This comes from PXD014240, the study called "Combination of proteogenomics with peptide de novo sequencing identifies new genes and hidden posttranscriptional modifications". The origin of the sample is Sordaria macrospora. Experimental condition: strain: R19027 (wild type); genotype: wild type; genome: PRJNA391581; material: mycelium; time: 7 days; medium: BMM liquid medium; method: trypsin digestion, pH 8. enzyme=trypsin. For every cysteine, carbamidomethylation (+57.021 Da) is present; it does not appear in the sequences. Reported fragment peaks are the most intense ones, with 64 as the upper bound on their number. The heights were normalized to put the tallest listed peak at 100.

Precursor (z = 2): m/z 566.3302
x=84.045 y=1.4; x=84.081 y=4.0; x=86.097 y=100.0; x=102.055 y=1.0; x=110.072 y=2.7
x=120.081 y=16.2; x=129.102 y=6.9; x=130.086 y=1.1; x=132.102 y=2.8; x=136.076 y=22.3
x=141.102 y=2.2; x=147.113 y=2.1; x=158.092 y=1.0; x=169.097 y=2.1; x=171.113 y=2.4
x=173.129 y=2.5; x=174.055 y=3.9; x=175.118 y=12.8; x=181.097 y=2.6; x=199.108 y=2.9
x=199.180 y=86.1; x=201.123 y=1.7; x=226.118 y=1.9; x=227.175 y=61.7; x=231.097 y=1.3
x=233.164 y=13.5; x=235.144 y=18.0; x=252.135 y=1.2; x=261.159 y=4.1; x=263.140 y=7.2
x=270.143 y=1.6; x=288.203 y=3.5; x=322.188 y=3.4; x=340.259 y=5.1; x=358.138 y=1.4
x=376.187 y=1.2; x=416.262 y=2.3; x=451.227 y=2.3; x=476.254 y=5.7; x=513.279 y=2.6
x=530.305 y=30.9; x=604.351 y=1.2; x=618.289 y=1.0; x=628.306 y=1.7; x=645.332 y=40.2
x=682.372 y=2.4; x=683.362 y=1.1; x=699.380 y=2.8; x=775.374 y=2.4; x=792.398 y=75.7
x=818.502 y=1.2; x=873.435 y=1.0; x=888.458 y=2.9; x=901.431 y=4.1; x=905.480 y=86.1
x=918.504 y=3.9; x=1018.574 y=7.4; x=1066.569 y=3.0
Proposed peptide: LLLFDNQIR
Reliability: 99%
Modified residues: none
Elemental formula: C52H86N14O14
Calculated monoisotopic mass: 1130.6448 Da
Precursor mass error: +0.9 ppm
Share of listed intensity explained: 82%
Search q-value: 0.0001
Organism: Sordaria macrospora
Residues whose order the peaks leave open: none
Marked peaks: 84.045 -> Q-NH3 immonium; 86.097 -> L/I immonium; 120.081 -> F immonium; 158.092 -> y1-NH3; 175.118 -> y1; 199.180 -> a2; 227.175 -> b2; 233.164 -> int LF-CO; 261.159 -> int LF; 288.203 -> y2; 340.259 -> b3; 358.138 -> int DNQ; 376.187 -> int LFD; 416.262 -> y3; 513.279 -> y4-NH3; 530.305 -> y4; 628.306 -> y5-NH3; 645.332 -> y5; 699.380 -> b6-NH3; 775.374 -> y6-NH3; 792.398 -> y6; 888.458 -> y7-NH3; 905.480 -> y7; 1018.574 -> y8